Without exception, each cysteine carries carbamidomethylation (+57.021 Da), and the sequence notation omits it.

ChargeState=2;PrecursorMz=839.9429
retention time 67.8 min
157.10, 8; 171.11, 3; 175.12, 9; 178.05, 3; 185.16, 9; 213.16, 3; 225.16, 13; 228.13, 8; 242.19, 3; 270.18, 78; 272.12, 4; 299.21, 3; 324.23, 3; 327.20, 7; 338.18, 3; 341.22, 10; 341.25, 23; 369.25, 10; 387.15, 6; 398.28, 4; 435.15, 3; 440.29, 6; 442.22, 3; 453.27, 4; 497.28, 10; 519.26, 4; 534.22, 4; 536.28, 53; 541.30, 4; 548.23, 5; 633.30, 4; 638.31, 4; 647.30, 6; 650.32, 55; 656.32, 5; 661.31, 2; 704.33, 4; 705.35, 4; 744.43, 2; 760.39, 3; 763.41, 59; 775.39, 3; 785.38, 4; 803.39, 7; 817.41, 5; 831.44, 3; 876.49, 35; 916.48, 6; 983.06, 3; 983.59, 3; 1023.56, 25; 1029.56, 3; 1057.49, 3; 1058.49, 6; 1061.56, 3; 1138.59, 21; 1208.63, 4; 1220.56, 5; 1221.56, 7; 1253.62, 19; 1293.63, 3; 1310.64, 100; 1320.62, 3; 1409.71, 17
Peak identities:
- 157.10: b(2)
- 171.11: int(GL)
- 175.12: y(1)
- 185.16: int(LV-CO)
- 213.16: int(LV)
- 228.13: int(IN)
- 242.19: a(3)
- 270.18: b(3)
- 272.12: int(VGD)
- 327.20: int(GLVG)
- 338.18: y(2)
- 341.22: int(IIN)
- 341.25: a(4)
- 369.25: b(4)
- 387.15: int(VGDD)
- 435.15: int(GDDF)
- 519.26: y(4)-NH3
- 536.28: y(4)
- 541.30: b(6)
- 633.30: y(5)-NH3
- 638.31: b(7)-H2O
- 650.32: y(5)
- 656.32: b(7)
- 705.35: y(12)²⁺
- 763.41: y(6)
- 785.38: b(8)-H2O
- 803.39: b(8)
- 831.44: parent-NH3²⁺
- 876.49: y(7)
- 916.48: b(9)
- 1023.56: y(8)
- 1029.56: b(10)
- 1138.59: y(9)
- 1253.62: y(10)
- 1310.64: y(11)
- 1409.71: y(12)
Assignment: VGLVGDDFIINPTYR (confidence 0.99)
PTMs: none
Molecular formula: C77H119N19O23
Theoretical neutral mass: 1677.8726 Da
Error: -0.8 ppm
Backbone bonds with an ion: 12 of 14
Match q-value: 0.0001
Source protein: Polyribonucleotide nucleotidyltransferase (pnp, P72659)
Protein's organism: Synechocystis sp.
Residues whose order the peaks leave open: V1-G2, P12-T13

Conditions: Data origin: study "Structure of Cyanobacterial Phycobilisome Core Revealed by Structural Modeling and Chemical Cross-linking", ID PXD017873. This sample is of Synechocystis sp. PCC 6803 substr. GT-S origin. Sample conditions: treatment: BS3 chemical cross-linking. Enzymatic digestion was performed using trypsin. MS/MS acquired on Q Exactive HF.